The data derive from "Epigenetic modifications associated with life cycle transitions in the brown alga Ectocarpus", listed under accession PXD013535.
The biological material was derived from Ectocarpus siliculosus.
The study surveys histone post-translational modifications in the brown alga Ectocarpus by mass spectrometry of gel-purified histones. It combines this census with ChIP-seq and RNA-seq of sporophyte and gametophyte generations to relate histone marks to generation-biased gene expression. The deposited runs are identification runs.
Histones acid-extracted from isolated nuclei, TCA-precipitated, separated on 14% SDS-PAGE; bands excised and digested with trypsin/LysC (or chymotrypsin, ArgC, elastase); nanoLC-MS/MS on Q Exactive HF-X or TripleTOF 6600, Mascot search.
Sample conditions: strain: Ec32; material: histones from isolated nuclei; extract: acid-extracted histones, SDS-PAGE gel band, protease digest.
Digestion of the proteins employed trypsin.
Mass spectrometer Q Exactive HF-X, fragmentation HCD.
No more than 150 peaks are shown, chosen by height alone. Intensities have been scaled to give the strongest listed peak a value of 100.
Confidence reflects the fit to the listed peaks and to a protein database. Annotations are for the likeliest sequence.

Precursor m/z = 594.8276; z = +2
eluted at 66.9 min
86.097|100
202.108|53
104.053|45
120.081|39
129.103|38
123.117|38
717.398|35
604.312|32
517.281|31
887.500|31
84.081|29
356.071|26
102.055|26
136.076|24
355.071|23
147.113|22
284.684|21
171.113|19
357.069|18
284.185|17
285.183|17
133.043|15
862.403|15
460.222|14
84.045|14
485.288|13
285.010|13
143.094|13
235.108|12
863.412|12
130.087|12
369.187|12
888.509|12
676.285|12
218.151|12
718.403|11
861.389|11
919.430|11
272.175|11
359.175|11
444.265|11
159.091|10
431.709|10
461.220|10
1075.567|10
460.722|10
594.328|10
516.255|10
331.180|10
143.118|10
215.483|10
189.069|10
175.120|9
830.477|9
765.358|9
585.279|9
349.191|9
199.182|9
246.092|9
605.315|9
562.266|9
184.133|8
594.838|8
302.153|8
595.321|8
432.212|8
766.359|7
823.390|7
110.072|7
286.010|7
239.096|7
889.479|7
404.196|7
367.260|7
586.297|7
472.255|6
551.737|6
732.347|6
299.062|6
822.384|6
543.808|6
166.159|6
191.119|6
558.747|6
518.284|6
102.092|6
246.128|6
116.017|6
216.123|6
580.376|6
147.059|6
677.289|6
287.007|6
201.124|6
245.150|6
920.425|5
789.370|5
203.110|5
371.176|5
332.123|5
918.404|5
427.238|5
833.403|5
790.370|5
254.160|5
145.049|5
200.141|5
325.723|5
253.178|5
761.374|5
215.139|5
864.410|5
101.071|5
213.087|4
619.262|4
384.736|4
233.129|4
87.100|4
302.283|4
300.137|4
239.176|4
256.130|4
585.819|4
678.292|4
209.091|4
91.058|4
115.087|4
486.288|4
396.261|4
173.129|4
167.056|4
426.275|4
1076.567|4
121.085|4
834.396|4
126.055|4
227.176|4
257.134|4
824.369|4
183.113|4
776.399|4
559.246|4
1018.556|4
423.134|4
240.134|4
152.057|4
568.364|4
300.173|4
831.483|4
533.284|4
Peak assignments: 84.08 is K-NH3 immonium, 86.10 is L/I immonium, 87.10 is L/I immonium isotope, 104.05 is M immonium, 129.10 is y1-H2O, 130.09 is y1-NH3, 143.12 is a2, 147.11 is y1, 171.11 is b2, 200.14 is y2-H2O, 201.12 is y2-NH3, 218.15 is y2, 246.09 is internal-GMG, 256.13 is internal-SPA, 300.14 is internal-PAM, 302.15 is b3, 331.18 is y3-H2O, 349.19 is y3, 359.18 is b4, 371.18 is internal-PAMA, 444.27 is a5, 472.26 is b5, 517.28 is y5, 518.28 is y5 isotope, 585.82 is precursor-H2O++, 586.30 is y6-H2O, 604.31 is y6, 605.32 is y6 isotope, 717.40 is y7, 718.40 is y7 isotope, 830.48 is y8, 831.48 is y8 isotope, 887.50 is y9, 888.51 is y9 isotope, 1075.57 is y11, 1076.57 is y11 isotope
Putative IDs:
1. LGMGLLSPAMAK | confident
Theoretical neutral mass: 1187.6406 Da; Precursor mass error: +0.0 ppm; Explained intensity: 37%; Bonds covered: 10 of 11; Protein: Mannitol 1-phosphate dehydrogenase (MPDH1, D7FMJ8); Observed mass: 1187.641 Da